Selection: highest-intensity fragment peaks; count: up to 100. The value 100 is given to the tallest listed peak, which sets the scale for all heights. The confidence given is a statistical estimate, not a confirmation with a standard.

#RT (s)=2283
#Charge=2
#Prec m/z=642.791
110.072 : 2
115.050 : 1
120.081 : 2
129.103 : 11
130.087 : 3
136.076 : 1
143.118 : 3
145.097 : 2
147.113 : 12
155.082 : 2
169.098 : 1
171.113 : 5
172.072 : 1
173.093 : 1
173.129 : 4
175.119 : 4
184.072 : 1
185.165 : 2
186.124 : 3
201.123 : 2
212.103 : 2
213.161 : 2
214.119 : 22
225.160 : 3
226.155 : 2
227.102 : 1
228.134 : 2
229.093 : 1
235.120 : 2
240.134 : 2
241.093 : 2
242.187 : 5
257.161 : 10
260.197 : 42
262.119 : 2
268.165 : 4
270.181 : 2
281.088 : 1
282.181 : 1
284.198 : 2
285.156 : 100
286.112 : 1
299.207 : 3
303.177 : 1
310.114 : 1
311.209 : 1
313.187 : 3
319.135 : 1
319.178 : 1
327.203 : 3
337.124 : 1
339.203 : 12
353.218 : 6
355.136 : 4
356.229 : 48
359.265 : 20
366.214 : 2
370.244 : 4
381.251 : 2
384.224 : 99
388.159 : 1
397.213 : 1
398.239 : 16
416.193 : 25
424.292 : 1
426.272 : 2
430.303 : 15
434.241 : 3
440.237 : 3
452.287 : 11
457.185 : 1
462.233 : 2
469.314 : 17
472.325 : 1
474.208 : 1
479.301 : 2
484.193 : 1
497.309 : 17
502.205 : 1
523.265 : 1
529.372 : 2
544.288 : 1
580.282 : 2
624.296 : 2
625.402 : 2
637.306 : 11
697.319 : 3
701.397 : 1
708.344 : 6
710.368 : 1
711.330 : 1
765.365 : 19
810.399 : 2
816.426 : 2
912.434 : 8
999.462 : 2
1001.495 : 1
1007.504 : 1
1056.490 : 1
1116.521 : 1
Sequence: GGGGGSFGAGGGFGSR [0.90]
PTMs: none; Formula: C53H77N19O19; Calculated mass: 1283.5643 Da; Explained intensity: 10%; Bonds covered: 11 of 15; Protein: Keratin, type II cytoskeletal 1 (KRT1, P04264); Location: 50-65; Measured neutral mass: 1283.567 Da; Peptide ends: one end was not made by the enzyme
Ion assignments: y1 = 175.119, y5 = 523.265, y6 = 580.282, y7 = 637.306, y8 = 708.344, y9 = 765.365, y10 = 912.434, y11 = 999.462, y12 = 1056.490, b2 = 115.050, b3 = 172.072, b4 = 229.093, b5 = 286.112, b6-18 = 355.136, b7-18 = 502.205, imm(F) = 120.081

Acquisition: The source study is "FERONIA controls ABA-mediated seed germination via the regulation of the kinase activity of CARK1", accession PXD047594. Sample organism: Arabidopsis thaliana. Sample conditions: material: immunoprecipitated protein; extract: immunoprecipitation, tryptic digest. Proteins were subjected to digestion with trypsin. The instrument was Q Exactive HF, and the fragmentation method was HCD.